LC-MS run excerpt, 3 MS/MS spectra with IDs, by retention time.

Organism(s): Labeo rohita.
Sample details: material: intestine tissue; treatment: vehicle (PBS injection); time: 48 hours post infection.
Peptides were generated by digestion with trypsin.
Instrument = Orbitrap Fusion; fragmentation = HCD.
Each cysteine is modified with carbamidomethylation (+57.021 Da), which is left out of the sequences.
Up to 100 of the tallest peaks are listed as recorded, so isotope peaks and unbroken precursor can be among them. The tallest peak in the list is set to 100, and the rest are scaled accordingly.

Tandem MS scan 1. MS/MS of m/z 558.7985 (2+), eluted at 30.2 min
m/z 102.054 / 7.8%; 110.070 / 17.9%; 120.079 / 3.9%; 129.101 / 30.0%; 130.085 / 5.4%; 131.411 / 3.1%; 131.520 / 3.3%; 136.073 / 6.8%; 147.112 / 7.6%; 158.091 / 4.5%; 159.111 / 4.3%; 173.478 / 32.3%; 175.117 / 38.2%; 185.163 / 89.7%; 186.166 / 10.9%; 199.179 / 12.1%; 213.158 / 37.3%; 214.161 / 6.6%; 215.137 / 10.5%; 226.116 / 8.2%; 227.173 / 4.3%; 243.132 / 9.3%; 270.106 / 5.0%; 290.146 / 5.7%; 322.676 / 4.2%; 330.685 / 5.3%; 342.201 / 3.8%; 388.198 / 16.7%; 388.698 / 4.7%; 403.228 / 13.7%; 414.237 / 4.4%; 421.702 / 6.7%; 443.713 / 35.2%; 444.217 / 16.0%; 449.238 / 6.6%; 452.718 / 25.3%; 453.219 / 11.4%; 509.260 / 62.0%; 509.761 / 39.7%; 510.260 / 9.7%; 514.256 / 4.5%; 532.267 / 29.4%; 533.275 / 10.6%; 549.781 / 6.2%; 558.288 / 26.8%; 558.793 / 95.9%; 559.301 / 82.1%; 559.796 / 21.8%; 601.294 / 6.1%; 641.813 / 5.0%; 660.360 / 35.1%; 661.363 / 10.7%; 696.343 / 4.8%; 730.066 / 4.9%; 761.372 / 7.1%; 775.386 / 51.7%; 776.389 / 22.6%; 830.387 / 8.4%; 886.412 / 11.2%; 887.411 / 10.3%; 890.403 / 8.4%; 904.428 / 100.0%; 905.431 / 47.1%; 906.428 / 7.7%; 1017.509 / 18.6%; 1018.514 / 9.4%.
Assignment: VLEDKELDR 0.99
Calculated monoisotopic mass: 1115.5823 Da
Intensity explained: 73%
Fragment assignments: 102.054 E immonium | 158.091 y_1-NH3 | 175.117 y_1 | 185.163 a_2 | 186.166 a_2 13C | 213.158 b_2 | 214.161 b_2 13C | 215.137 internal-LE-CO | 243.132 internal-LE | 290.146 y_2 | 330.685 y_5²⁺ | 342.201 b_3 | 388.198 y_6²⁺ | 388.698 y_6²⁺ 13C | 403.228 y_3 | 443.713 y_7-H2O²⁺ | 444.217 y_7-H2O²⁺ 13C | 452.718 y_7²⁺ | 453.219 y_7²⁺ 13C | 509.260 y_8²⁺ | 509.761 y_8²⁺ 13C | 510.260 y_8²⁺ 13C2 | 514.256 y_4-H2O | 532.267 y_4 | 533.275 y_4 13C | 558.793 precursor²⁺ | 660.360 y_5 | 661.363 y_5 13C | 696.343 b_6-H2O | 775.386 y_6 | 776.389 y_6 13C | 886.412 y_7-H2O | 887.411 y_7-H2O 13C | 904.428 y_7 | 905.431 y_7 13C | 906.428 y_7 13C2 | 1017.509 y_8 | 1018.514 y_8 13C

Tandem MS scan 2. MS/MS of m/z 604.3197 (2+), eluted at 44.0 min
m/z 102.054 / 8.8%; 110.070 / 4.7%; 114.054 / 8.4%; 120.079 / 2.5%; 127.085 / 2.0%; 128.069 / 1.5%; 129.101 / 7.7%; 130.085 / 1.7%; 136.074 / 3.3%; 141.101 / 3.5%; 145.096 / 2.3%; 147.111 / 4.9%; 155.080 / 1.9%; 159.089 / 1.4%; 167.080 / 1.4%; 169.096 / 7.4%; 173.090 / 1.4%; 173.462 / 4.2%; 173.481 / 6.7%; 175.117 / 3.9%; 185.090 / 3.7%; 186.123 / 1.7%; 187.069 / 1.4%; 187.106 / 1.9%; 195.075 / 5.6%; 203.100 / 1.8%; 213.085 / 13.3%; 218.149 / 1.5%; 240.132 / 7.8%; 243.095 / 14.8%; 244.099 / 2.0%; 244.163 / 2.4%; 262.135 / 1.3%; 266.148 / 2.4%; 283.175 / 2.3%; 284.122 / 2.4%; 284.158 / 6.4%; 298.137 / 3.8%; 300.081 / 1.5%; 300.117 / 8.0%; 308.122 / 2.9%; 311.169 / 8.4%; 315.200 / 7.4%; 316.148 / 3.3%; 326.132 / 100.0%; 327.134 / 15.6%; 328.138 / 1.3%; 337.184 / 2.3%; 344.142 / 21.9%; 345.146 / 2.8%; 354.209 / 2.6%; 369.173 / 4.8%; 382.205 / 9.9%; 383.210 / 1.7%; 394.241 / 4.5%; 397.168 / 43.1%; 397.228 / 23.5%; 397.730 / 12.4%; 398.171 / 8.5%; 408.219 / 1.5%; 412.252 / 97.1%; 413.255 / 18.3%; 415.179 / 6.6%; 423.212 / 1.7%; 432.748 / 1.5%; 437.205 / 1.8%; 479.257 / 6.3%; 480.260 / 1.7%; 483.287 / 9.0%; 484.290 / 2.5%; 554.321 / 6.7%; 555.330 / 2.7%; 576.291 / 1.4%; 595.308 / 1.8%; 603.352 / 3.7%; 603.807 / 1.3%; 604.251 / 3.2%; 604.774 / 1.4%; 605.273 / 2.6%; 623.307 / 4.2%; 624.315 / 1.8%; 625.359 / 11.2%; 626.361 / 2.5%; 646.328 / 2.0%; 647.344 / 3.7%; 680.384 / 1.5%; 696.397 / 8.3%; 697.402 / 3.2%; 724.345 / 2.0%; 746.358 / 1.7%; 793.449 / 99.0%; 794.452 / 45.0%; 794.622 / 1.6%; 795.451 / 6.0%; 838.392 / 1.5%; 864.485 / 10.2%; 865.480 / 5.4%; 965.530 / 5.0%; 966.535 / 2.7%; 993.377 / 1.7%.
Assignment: (ac)-AETAPAAAAPPAK 0.99
Calculated monoisotopic mass: 1206.6245 Da
Intensity explained: 83%
Fragment assignments: 102.054 E immonium | 114.054 b_1 | 129.101 y_1-H2O | 130.085 y_1-NH3 | 141.101 internal-AP-CO | 145.096 internal-TA-CO | 147.111 y_1 | 155.080 internal-TA-H2O | 169.096 internal-AP | 173.090 internal-TA | 218.149 y_2 | 240.132 internal-APA | 243.095 b_2 | 244.099 b_2 13C | 266.148 internal-APP | 311.169 internal-APAA | 315.200 y_3 | 316.148 a_3 | 326.132 b_3-H2O | 327.134 b_3-H2O 13C | 328.138 b_3-H2O 13C2 | 337.184 internal-AAPP | 344.142 b_3 | 345.146 b_3 13C | 382.205 internal-PAAAA | 383.210 internal-PAAAA 13C | 394.241 y_4-H2O | 397.168 b_4-H2O | 397.228 y_9²⁺ | 397.730 y_9²⁺ 13C | 398.171 b_4-H2O 13C | 412.252 y_4 | 413.255 y_4 13C | 415.179 b_4 | 432.748 y_10²⁺ | 479.257 internal-PAAAAP | 480.260 internal-PAAAAP 13C | 483.287 y_5 | 484.290 y_5 13C | 554.321 y_6 | 555.330 y_6 13C | 595.308 precursor-H2O²⁺ | 625.359 y_7 | 626.361 y_7 13C | 696.397 y_8 | 697.402 y_8 13C | 793.449 y_9 | 794.452 y_9 13C | 795.451 y_9 13C2 | 864.485 y_10 | 965.530 y_11 | 966.535 y_11 13C

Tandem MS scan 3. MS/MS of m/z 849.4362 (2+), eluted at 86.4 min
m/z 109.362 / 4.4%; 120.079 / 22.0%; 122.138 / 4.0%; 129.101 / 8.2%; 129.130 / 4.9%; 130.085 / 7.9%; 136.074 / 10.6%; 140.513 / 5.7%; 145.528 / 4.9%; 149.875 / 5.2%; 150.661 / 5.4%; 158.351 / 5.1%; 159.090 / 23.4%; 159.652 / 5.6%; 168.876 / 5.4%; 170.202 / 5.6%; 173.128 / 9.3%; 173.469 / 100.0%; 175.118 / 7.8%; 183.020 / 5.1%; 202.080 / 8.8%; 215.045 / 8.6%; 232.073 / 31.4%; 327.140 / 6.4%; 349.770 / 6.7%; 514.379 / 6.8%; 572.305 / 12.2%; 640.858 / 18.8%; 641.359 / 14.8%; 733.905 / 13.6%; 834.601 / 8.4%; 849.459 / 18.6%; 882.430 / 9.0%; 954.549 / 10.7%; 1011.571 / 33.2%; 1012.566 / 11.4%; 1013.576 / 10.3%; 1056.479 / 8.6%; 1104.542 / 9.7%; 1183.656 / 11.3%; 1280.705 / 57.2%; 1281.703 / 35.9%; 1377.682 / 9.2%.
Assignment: ACWPTAGPVDEILIR 0.99
Calculated monoisotopic mass: 1696.8607 Da
Intensity explained: 46%
Fragment assignments: 159.090 W immonium | 175.118 y_1 | 232.073 b_2 | 640.858 y_12²⁺ | 641.359 y_12²⁺ 13C | 733.905 y_13²⁺ | 954.549 y_8 | 1011.571 y_9 | 1012.566 y_9 13C | 1013.576 y_9 13C2 | 1183.656 y_11 | 1280.705 y_12 | 1281.703 y_12 13C